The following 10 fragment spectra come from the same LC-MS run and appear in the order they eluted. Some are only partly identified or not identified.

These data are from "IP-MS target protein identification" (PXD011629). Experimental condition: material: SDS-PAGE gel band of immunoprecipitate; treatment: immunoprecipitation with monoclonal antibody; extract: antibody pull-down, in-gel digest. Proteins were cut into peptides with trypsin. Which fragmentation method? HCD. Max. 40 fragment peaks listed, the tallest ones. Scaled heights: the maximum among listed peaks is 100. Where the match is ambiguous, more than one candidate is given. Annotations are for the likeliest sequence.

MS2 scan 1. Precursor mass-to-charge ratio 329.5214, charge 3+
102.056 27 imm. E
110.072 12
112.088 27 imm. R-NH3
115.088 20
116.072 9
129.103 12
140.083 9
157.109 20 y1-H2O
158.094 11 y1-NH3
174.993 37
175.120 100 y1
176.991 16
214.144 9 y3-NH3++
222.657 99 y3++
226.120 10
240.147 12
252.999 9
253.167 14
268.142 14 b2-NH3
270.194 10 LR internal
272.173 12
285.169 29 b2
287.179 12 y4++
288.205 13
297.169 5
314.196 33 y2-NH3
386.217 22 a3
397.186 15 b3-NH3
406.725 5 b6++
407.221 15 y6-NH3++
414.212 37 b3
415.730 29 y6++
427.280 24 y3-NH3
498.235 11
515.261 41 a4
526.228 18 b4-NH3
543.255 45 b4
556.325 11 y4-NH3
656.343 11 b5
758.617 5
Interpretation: RQEELRR
P(correct): 90%
Close rivals: -
Formula: C39H71N17O13
Observed mass: 985.542 Da
Order not fixed by the main ion series: none

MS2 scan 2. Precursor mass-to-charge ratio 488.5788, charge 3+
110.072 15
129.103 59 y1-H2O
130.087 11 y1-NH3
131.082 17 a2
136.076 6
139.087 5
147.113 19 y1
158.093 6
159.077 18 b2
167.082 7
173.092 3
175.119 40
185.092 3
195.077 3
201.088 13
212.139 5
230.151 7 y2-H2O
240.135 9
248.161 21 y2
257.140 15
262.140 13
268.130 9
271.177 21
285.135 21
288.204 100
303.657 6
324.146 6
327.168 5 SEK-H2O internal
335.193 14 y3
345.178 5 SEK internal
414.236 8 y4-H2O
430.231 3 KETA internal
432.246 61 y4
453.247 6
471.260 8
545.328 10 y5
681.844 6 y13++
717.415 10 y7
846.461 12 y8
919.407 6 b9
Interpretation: TGN(+0.98)SEKETALPSTK
P(correct): 95%
Close rivals: -
Formula: C60H102N16O26
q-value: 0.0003
Observed mass: 1462.715 Da
Order not fixed by the main ion series: N3-K6, T8-A9

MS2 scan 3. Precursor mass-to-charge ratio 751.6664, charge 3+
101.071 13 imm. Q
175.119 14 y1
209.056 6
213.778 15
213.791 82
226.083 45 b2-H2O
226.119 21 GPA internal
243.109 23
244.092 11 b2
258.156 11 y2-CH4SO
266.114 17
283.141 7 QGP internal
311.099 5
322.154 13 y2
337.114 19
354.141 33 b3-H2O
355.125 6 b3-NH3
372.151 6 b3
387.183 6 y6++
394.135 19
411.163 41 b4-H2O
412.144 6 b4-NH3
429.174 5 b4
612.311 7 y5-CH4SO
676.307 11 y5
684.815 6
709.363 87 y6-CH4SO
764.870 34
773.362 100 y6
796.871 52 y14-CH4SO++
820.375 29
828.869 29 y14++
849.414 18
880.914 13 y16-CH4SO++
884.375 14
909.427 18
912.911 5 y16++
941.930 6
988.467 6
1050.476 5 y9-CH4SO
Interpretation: ENQGPAPQGM(+15.99)IM(+15.99)GHPPQEM(+15.99)R
P(correct): 40%
Close rivals: something else, 60%
Observed mass: 2251.977 Da

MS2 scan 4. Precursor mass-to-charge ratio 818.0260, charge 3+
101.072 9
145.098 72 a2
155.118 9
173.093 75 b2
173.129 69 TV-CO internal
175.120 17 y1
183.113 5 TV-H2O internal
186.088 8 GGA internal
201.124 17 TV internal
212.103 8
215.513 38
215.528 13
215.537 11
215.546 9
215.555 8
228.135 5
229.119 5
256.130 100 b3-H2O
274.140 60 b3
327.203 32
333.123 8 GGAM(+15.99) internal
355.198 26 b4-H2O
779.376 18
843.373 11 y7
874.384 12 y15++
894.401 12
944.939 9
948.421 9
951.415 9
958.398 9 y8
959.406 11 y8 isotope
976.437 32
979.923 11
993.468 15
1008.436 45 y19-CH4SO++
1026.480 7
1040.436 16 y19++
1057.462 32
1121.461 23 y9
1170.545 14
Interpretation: TATVGGAM(+15.99)MGSTHIYDM(+31.99)STVMSR
P(correct): 25%
Close rivals: TATVGGAM(+15.99)MGSTHIYDMSTVM(+31.99)SR, 10%; something else, 65%
Observed mass: 2451.056 Da

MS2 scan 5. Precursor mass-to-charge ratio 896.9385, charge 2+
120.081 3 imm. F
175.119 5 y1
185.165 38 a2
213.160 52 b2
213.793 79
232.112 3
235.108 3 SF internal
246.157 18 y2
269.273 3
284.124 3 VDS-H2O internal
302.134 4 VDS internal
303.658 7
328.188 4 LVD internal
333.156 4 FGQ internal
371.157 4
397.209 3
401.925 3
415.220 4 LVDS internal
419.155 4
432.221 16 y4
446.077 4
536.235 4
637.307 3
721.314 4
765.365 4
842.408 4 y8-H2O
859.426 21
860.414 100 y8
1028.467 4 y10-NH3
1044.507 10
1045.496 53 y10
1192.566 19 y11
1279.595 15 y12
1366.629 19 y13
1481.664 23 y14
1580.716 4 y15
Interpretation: VLVDSSFGQPTTQ(+0.98)GEAR
P(correct): 90%
Close rivals: -
Formula: C76H121N21O29
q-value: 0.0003
Observed mass: 1791.862 Da
Order not fixed by the main ion series: V1-L2, G8-Q9, P10-Q13, G14-E15

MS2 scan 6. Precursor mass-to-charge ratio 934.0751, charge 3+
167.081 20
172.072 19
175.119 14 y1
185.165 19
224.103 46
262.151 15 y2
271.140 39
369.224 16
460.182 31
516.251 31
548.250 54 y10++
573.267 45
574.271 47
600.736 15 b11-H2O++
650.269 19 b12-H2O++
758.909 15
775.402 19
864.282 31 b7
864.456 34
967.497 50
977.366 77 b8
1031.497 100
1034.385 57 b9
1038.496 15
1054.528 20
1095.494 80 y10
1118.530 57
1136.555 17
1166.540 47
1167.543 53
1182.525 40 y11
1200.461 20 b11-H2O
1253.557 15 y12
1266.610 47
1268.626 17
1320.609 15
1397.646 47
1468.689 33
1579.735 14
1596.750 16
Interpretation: SM(+15.99)DHFDDIGPSVVMASPGMM(+31.99)QSGLSR
P(correct): 25%
Close rivals: SM(+15.99)DHFDDIGPSVVMASPGM(+31.99)MQSGLSR, 15%; something else, 60%
Observed mass: 2799.203 Da

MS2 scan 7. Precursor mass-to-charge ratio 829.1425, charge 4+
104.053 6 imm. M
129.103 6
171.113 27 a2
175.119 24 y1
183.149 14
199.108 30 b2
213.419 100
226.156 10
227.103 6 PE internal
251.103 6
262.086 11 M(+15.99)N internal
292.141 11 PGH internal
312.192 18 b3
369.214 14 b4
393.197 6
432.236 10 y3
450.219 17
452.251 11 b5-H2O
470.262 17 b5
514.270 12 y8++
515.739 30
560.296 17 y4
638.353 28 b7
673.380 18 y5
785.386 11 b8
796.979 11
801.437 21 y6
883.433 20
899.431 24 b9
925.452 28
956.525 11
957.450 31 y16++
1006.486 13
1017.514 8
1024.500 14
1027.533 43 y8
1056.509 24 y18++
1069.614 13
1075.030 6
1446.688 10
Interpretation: TPIGTPAM(+15.99)NMATPTPGHIM(+31.99)SMTPEQLQAWR
P(correct): 30%
Close rivals: TPLGTPAM(+15.99)NMATPTPGHLM(+31.99)SMTPEQLQAWR, 30%; TPIGTPAM(+15.99)NMATPTPGHIMSM(+31.99)TPEQLQAWR, 25%; something else, 15%
Observed mass: 3312.541 Da

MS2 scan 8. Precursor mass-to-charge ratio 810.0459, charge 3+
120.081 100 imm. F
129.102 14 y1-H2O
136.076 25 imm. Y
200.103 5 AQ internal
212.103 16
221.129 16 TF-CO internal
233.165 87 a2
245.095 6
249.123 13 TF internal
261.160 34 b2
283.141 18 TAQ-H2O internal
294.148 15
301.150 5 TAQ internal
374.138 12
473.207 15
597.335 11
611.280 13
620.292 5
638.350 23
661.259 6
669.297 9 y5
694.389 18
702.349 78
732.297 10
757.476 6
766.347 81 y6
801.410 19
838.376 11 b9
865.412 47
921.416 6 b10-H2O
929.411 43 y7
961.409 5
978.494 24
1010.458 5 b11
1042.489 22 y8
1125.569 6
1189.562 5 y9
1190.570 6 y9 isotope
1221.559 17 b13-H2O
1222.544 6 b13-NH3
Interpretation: FISGSM(+15.99)AGATAQTFIYPMEVM(+31.99)K
P(correct): 20%
Close rivals: FISGSM(+15.99)AGATAQTFIYPM(+31.99)EVMK, 15%; something else, 65%
Observed mass: 2427.116 Da

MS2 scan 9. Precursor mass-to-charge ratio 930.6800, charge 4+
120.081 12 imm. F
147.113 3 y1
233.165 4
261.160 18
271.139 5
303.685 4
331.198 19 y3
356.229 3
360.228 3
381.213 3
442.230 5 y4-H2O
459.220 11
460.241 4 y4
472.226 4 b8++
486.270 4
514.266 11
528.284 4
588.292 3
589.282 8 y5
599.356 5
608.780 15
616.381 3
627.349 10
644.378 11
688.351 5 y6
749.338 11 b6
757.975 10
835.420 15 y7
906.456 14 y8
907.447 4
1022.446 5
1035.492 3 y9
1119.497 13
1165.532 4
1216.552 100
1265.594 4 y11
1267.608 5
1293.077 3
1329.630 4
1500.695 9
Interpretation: N(+0.98)GSFWRPPPLNPYLHGM(+15.99)SEEQETEAFVEEPSK
P(correct): 85%
Close rivals: something else, 15%
Formula: C166H239N41O55S
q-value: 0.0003
Observed mass: 3718.691 Da
Order not fixed by the main ion series: N1-R6, P9-Q21, E22-T23, P30-S31

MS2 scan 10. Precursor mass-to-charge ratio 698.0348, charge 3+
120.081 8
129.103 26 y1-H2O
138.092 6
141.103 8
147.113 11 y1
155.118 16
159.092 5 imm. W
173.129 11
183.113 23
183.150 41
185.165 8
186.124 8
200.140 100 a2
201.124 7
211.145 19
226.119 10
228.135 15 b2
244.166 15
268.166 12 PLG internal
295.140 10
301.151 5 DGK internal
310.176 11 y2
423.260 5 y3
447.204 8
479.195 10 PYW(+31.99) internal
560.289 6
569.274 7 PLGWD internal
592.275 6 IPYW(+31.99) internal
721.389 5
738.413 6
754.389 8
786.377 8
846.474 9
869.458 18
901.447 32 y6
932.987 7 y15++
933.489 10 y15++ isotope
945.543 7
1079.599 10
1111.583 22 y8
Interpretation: NLPLGWDGKPIPYW(+31.99)LYK
P(correct): 30%
Close rivals: NLPLGW(+31.99)DGKPIPYWLYK, 5%; something else, 65%
Observed mass: 2091.083 Da